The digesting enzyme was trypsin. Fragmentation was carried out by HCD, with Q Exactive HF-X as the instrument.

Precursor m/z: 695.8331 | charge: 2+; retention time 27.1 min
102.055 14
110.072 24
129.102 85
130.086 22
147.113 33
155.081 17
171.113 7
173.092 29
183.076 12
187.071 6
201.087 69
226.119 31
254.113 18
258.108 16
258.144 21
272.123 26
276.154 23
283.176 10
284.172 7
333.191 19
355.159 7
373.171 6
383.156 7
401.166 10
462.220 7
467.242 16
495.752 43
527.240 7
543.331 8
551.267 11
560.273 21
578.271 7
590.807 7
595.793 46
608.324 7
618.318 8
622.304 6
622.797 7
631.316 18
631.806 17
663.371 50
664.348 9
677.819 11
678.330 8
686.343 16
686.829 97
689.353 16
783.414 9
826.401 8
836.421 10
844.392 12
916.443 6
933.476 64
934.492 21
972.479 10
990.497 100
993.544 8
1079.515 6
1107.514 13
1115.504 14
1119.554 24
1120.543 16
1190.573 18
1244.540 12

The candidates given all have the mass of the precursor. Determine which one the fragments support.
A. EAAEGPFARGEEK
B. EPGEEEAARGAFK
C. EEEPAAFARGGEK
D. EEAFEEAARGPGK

Choose A, EAAEGPFARGEEK. A count of matched b and y ions gives 20 for A, 3 for B, 5 for C and 3 for D.

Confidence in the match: 0.99
Fragment assignments:
  102.055 a(1)
  129.102 y(1)-H2O
  130.086 y(1)-NH3
  147.113 y(1)
  155.081 int. GP
  173.092 a(2)
  183.076 b(2)-H2O
  187.071 int. EG
  201.087 b(2)
  254.113 b(3)-H2O
  258.108 int. AEG
  258.144 y(2)-H2O
  272.123 b(3)
  276.154 y(2)
  355.159 int. AEGP
  373.171 a(4)
  383.156 b(4)-H2O
  401.166 b(4)
  462.220 y(4)
  467.242 y(8)(2+)
  495.752 y(9)(2+)
  551.267 y(10)-H2O(2+)
  560.273 y(10)(2+)
  595.793 y(11)(2+)
  618.318 y(5)
  622.304 y(12)-H2O(2+)
  622.797 y(12)-NH3(2+)
  631.316 y(12)(2+)
  686.829 precursor-H2O(2+)
  689.353 y(6)
  836.421 y(7)
  916.443 y(8)-NH3
  933.476 y(8)
  972.479 y(9)-H2O
  990.497 y(9)
  1115.504 b(11)
  1119.554 y(10)
  1190.573 y(11)
  1244.540 b(12)